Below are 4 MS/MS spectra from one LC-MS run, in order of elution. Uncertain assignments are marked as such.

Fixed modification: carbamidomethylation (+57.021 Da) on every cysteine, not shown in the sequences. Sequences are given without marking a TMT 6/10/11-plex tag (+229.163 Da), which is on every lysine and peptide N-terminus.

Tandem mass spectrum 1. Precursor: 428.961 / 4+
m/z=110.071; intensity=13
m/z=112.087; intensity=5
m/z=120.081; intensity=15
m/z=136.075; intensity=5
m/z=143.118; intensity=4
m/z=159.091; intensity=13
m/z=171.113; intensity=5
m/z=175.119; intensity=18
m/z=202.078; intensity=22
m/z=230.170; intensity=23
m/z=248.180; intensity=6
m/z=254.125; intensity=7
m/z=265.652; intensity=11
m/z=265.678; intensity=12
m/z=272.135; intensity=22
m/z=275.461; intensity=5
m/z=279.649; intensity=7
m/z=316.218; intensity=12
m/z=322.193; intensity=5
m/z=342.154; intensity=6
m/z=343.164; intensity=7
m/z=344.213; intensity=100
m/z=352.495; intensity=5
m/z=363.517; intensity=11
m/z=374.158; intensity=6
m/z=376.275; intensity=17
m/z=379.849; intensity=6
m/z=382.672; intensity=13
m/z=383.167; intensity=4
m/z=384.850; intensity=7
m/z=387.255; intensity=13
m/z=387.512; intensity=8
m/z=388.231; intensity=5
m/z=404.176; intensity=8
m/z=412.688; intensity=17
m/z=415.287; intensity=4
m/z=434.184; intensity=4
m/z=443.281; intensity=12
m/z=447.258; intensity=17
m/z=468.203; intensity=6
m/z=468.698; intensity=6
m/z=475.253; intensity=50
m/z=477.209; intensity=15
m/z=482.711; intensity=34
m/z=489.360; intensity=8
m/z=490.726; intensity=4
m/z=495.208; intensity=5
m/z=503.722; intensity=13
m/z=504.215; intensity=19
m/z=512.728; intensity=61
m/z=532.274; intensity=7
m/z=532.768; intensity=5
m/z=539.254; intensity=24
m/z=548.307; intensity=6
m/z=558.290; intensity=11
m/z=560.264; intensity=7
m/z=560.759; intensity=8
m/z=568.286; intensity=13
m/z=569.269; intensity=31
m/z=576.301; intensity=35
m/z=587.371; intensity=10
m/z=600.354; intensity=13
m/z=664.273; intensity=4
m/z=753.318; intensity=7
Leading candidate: NMTIAEQAAQVNR with a calcium ion in place of two protons (+37.947 Da) (unlocalised)
Est. probability: 90%
Neutral mass: 1711.815 Da
Ions assigned:
112.087,imm. R-NH3
175.119,y1
230.170,intact tag
272.135,y2-NH3
316.218,a1
344.213,b1
388.231,y3
447.258,a2
468.203,y8-H2O++
468.698,y8-NH3++
475.253,b2
477.209,y8++
503.722,y9-H2O++
504.215,y9-NH3++
512.728,y9++
548.307,a3
558.290,b3-H2O
560.264,y10-H2O++
560.759,y10-NH3++
569.269,y10++
576.301,b3

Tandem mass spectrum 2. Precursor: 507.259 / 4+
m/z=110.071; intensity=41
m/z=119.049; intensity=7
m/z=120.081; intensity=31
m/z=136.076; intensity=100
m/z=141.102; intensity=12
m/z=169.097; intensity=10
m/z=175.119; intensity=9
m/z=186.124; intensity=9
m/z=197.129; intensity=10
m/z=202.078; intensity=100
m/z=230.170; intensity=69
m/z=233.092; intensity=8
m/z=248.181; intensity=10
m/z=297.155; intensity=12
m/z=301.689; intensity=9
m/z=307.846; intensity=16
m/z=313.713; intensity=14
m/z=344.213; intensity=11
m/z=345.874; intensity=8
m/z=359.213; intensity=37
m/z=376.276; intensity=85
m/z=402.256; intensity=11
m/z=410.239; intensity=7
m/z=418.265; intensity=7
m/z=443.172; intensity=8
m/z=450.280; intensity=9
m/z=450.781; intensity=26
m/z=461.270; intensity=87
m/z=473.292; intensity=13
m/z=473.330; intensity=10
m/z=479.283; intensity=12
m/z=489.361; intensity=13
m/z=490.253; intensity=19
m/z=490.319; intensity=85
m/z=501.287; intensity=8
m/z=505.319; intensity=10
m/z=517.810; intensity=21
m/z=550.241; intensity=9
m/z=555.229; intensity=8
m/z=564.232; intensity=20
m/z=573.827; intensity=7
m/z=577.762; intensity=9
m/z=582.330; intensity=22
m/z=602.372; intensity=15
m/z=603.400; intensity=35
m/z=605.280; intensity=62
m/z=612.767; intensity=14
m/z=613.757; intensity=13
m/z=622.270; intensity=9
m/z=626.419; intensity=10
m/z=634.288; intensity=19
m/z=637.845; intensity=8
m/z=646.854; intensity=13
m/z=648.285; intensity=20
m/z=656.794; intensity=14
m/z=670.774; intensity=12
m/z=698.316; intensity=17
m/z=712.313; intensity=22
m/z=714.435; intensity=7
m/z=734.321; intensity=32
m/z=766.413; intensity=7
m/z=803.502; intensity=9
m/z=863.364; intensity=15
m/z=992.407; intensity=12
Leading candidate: unassigned
Neutral mass: 2025.007 Da

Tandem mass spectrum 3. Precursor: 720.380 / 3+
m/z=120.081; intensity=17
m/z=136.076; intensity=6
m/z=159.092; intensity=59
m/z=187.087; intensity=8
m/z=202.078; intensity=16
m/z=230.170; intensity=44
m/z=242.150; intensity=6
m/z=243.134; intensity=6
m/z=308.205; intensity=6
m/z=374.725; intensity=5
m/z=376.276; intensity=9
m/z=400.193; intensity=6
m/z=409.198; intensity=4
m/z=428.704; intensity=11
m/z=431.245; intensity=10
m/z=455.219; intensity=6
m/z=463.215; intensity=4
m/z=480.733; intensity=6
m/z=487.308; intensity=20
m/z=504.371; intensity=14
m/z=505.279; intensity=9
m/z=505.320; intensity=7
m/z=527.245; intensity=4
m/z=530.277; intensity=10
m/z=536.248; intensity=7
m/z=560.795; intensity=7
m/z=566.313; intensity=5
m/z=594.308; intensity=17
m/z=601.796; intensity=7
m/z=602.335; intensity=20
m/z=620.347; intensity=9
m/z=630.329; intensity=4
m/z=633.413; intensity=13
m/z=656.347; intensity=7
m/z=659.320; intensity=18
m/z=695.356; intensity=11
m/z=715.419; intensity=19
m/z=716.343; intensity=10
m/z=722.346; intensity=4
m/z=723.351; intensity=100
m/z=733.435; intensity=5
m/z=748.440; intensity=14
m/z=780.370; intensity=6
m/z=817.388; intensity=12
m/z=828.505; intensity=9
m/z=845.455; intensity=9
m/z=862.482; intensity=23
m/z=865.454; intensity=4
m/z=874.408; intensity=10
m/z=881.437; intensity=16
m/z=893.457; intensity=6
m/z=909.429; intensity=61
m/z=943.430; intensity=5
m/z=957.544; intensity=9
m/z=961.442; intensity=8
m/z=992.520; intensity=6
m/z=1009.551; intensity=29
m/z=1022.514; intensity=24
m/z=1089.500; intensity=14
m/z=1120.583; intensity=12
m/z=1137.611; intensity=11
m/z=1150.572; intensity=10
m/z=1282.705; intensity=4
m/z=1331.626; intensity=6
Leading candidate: no peptide assigned
Neutral mass: 2158.118 Da

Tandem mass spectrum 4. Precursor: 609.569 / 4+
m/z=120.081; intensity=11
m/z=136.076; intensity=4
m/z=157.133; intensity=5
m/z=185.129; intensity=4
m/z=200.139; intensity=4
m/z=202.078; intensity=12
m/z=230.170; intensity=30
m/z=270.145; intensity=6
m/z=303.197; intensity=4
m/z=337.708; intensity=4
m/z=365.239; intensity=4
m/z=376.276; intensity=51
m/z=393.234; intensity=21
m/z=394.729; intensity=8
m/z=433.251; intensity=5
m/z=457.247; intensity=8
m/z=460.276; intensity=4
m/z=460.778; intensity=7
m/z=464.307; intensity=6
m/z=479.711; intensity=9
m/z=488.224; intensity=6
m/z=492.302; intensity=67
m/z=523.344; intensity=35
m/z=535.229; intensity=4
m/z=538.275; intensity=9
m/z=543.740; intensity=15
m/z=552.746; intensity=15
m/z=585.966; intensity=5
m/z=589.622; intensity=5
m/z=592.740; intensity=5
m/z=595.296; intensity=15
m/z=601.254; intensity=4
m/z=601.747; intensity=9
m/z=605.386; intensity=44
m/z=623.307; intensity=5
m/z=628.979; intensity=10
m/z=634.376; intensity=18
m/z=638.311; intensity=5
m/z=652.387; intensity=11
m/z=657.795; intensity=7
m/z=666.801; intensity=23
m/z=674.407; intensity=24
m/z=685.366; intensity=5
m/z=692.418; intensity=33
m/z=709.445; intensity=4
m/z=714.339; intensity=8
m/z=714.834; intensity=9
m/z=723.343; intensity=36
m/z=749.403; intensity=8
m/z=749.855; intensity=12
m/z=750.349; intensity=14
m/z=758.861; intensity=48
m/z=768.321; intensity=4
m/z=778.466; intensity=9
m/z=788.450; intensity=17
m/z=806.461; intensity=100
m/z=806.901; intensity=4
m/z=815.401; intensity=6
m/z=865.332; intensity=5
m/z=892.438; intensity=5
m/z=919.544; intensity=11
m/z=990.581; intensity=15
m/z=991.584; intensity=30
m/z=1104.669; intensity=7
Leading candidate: unidentified
Neutral mass: 2434.247 Da

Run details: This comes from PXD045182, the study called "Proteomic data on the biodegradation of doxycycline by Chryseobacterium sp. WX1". Sample species: Chryseobacterium sp. P567. The digesting enzyme was trypsin. Precursors were fragmented using HCD; instrument: Orbitrap Exploris 480.